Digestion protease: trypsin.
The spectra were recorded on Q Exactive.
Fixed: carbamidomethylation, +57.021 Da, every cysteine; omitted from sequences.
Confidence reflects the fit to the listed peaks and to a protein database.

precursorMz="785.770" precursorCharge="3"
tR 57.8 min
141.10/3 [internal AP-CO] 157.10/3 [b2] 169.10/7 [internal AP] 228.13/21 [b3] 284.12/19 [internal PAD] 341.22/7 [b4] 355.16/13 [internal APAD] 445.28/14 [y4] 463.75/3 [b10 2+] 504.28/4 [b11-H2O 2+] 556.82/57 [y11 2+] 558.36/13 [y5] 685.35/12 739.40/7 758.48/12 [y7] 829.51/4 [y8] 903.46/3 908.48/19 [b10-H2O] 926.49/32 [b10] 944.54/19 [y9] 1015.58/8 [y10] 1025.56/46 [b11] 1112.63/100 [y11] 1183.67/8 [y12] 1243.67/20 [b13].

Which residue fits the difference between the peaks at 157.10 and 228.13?
Gap: 71.03 | Match: alanine (A) | Residue mass: 71.04

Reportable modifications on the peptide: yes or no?
No reportable modification.

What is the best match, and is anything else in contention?
* GVAIKPSGDTVFAPADATVLAVQK: 99%